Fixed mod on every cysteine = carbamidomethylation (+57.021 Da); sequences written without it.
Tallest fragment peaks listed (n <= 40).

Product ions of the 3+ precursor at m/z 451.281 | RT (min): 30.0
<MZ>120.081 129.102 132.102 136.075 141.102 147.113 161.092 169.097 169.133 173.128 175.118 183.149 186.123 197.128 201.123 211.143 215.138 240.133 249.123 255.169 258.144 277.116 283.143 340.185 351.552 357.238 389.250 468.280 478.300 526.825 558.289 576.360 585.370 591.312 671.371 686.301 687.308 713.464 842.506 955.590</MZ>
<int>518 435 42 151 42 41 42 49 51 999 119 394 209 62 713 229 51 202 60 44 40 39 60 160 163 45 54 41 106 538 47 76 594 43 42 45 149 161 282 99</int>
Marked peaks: 175.118 y1 | 389.250 y3 | 585.370 y5 | 713.464 y6 | 357.238 y6++ | 842.506 y7 | 955.590 y8 | 478.300 y8++ | 526.825 y9++ | 351.552 y9+++ | 576.360 y10++ | 201.123 b2 | 186.123 y3-H2O++ | 173.128 a2 | 169.133 int(VP-CO) | 183.149 int(PL-CO) | 197.128 int(VP) | 211.143 int(PL) | 215.138 int(TL) | 240.133 int(EK-H2O) | 258.144 int(EK) | 340.185 int(PLE) | 468.280 int(PLEK)
Proposed sequence: SLVPLEKPVTLR (99%)
Modified residues: none | Elemental formula: C62H110N16O17 | Calculated mass: 1350.8235 Da | Explained intensity: 74% | Backbone bonds with an ion: 8 of 11 | Protein match: Platelet glycoprotein VI (GP6, Q9HCN6) | Position in protein: 36-47

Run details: Sample from Homo sapiens. The sample: material: urine; clinical group: healthy; extract: protein fraction (ultrafiltration retentate, digested); fraction: fraction 6; method: LC-MS/MS, Q Exactive. Ions fragmented via HCD.